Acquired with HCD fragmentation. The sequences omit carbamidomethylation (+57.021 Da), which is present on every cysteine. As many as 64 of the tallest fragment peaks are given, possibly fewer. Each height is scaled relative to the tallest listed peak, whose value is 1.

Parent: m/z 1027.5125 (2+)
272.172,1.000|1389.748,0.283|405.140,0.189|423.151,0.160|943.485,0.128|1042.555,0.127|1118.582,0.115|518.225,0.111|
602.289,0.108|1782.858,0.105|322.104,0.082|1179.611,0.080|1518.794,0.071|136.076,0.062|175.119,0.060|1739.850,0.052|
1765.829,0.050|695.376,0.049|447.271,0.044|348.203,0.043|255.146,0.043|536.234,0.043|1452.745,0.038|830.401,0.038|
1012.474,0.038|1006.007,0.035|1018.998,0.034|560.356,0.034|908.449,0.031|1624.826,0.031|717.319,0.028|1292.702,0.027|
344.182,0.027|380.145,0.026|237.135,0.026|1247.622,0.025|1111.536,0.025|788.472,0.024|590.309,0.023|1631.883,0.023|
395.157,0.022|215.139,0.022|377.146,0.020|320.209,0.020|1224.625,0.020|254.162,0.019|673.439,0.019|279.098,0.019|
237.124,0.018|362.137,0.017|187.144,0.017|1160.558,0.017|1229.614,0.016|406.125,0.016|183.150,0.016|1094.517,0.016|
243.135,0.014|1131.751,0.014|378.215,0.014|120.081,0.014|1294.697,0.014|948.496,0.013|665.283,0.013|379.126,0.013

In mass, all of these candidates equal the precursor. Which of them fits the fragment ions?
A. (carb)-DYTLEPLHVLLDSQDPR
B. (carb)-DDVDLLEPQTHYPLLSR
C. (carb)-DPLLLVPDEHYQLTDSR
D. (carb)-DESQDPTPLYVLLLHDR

Chosen: A ((carb)-DYTLEPLHVLLDSQDPR). Ion types: b and y; matched: 24 for A, 2 for B, 2 for C and 2 for D.

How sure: secure, 99%
Peak labels:
- 175.119: y1
- 272.172: y2
- 602.289: y5
- 717.319: y6
- 830.401: y7
- 943.485: y8
- 1042.555: y9
- 1179.611: y10
- 590.309: y10^2+
- 1292.702: y11
- 1389.748: y12
- 695.376: y12^2+
- 1518.794: y13
- 1631.883: y14
- 948.496: y16^2+
- 322.104: b2
- 423.151: b3
- 536.234: b4
- 665.283: b5
- 1012.474: b8
- 1111.536: b9
- 1224.625: b10
- 1452.745: b12
- 1782.858: b15
- 254.162: y2-H2O
- 255.146: y2-NH3
- 405.140: b3-H2O
- 518.225: b4-H2O
- 1765.829: b15-NH3
- 395.157: a3
- 1018.998: prec-NH3^2+
- 187.144: internal-TL-CO
- 215.139: internal-TL
- 237.135: internal-HV
- 243.135: internal-LE
- 344.182: internal-TLE
- 348.203: internal-PLH
- 447.271: internal-PLHV
- 560.356: internal-PLHVL
- 673.439: internal-PLHVLL
- 136.076: imm. Y